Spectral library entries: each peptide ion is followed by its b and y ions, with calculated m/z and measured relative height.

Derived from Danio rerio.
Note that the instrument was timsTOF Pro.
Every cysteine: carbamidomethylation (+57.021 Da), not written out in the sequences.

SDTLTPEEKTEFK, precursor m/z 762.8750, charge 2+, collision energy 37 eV
-----
picco 294.181 int. 63 <y2>
picco 304.114 int. 78 <b3>
picco 417.198 int. 98 <b4>
picco 423.224 int. 31 <y3>
picco 518.246 int. 100 <b5>
picco 524.271 int. 17 <y4>
picco 652.366 int. 51 <y5>
picco 781.409 int. 48 <y6>
picco 910.452 int. 7 <y7>
picco 1001.479 int. 38 <b9>
picco 1007.504 int. 59 <y8>
picco 1108.552 int. 28 <y9>
picco 1231.569 int. 18 <b11>
picco 1378.637 int. 16 <b12>
-----

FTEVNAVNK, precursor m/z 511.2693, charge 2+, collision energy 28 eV
-----
picco 249.123 int. 12 <b2>
picco 261.156 int. 25 <y2>
picco 360.224 int. 43 <y3>
picco 378.166 int. 9 <b3>
picco 431.261 int. 44 <y4>
picco 477.234 int. 36 <b4>
picco 545.304 int. 100 <y5>
picco 591.277 int. 4 <b5>
picco 644.373 int. 77 <y6>
picco 662.314 int. 15 <b6>
picco 773.415 int. 63 <y7>
picco 874.463 int. 17 <y8>
-----

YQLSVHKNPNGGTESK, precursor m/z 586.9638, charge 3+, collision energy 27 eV
-----
picco 234.145 int. 38 <y2>
picco 292.129 int. 10 <b2>
picco 364.690 int. 33 <b6 2+>
picco 395.190 int. 40 <y8 2+>
picco 405.213 int. 23 <b3>
picco 452.212 int. 33 <y9 2+>
picco 485.759 int. 32 <b8 2+>
picco 516.259 int. 35 <y10 2+>
picco 521.257 int. 22 <y5>
picco 578.278 int. 40 <y6>
picco 584.789 int. 29 <y11 2+>
picco 591.307 int. 19 <b10 2+>
picco 619.817 int. 39 <b11 2+>
picco 677.839 int. 100 <y13 2+>
picco 692.321 int. 7 <y7>
picco 728.373 int. 7 <b6>
picco 734.381 int. 32 <y14 2+>
picco 763.373 int. 41 <b14 2+>
picco 789.374 int. 37 <y8>
picco 798.410 int. 7 <y15 2+>
picco 856.468 int. 24 <b7>
picco 903.417 int. 24 <y9>
picco 970.510 int. 15 <b8>
picco 1031.512 int. 27 <y10>
-----

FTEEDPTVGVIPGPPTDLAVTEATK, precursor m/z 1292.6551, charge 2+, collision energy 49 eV
-----
picco 319.198 int. 58 <y3>
picco 378.166 int. 46 <b3>
picco 448.240 int. 67 <y4>
picco 507.209 int. 28 <b4>
picco 549.288 int. 66 <y5>
picco 622.235 int. 34 <b5>
picco 648.356 int. 51 <y6>
picco 719.288 int. 38 <b6>
picco 719.393 int. 37 <y7>
picco 820.336 int. 45 <b7>
picco 832.477 int. 55 <y8>
picco 919.404 int. 75 <b8>
picco 976.426 int. 69 <b9>
picco 1075.494 int. 89 <b10>
picco 1145.605 int. 11 <y11>
picco 1188.578 int. 100 <b11>
picco 1242.658 int. 26 <y12>
picco 1285.631 int. 47 <b12>
picco 1342.652 int. 9 <b13>
picco 1396.732 int. 54 <y14>
picco 1439.705 int. 25 <b14>
picco 1509.816 int. 34 <y15>
picco 1665.906 int. 11 <y17>
-----

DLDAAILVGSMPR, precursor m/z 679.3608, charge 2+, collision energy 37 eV
-----
picco 229.118 int. 23 <b2>
picco 272.172 int. 45 <y2>
picco 344.145 int. 100 <b3>
picco 403.212 int. 35 <y3>
picco 415.182 int. 46 <b4>
picco 486.219 int. 49 <b5>
picco 490.244 int. 60 <y4>
picco 547.266 int. 34 <y5>
picco 599.304 int. 34 <b6>
picco 646.334 int. 51 <y6>
picco 712.388 int. 8 <b7>
picco 759.418 int. 9 <y7>
picco 811.456 int. 8 <b8>
picco 872.502 int. 48 <y8>
picco 943.539 int. 74 <y9>
picco 1014.576 int. 27 <y10>
picco 1129.603 int. 27 <y11>
-----

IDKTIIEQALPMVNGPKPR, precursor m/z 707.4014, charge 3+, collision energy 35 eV
-----
picco 229.118 int. 27 <b2>
picco 334.696 int. 34 <y6 2+>
picco 357.213 int. 18 <b3>
picco 384.230 int. 48 <y7 2+>
picco 407.239 int. 42 <b7 2+>
picco 449.750 int. 45 <y8 2+>
picco 458.261 int. 31 <b4>
picco 471.269 int. 45 <b8 2+>
picco 497.319 int. 30 <y4>
picco 498.276 int. 100 <y9 2+>
picco 506.787 int. 16 <b9 2+>
picco 554.341 int. 42 <y5>
picco 554.818 int. 36 <y10 2+>
picco 571.345 int. 50 <b5>
picco 590.337 int. 21 <y11 2+>
picco 611.856 int. 29 <b11 2+>
picco 654.366 int. 27 <y12 2+>
picco 668.384 int. 34 <y6>
picco 684.429 int. 22 <b6>
picco 718.888 int. 31 <y13 2+>
picco 767.452 int. 30 <y7>
picco 775.430 int. 27 <y14 2+>
picco 783.932 int. 20 <b14 2+>
picco 812.442 int. 22 <b15 2+>
picco 813.472 int. 37 <b7>
picco 831.972 int. 11 <y15 2+>
picco 882.495 int. 50 <y16 2+>
picco 898.493 int. 15 <y8>
picco 941.530 int. 14 <b8>
picco 973.543 int. 31 <b18 2+>
picco 995.545 int. 51 <y9>
picco 1012.567 int. 31 <b9>
picco 1108.630 int. 29 <y10>
picco 1125.651 int. 6 <b10>
-----

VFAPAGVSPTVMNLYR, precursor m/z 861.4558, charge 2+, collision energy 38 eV
-----
picco 247.144 int. 100 <b2>
picco 318.181 int. 81 <b3>
picco 338.182 int. 12 <y2>
picco 415.234 int. 12 <b4>
picco 451.266 int. 7 <y3>
picco 486.271 int. 14 <b5>
picco 543.293 int. 50 <b6>
picco 565.309 int. 8 <y4>
picco 642.361 int. 71 <b7>
picco 696.350 int. 27 <y5>
picco 729.393 int. 8 <b8>
picco 795.418 int. 1 <y6>
picco 826.446 int. 4 <b9>
picco 896.466 int. 8 <y7>
picco 927.493 int. 7 <b10>
picco 1026.562 int. 4 <b11>
picco 1080.551 int. 6 <y9>
picco 1157.602 int. 5 <b12>
picco 1179.619 int. 33 <y10>
picco 1236.641 int. 8 <y11>
picco 1271.645 int. 2 <b13>
picco 1307.678 int. 4 <y12>
picco 1384.729 int. 1 <b14>
picco 1404.730 int. 1 <y13>
picco 1475.767 int. 1 <y14>
-----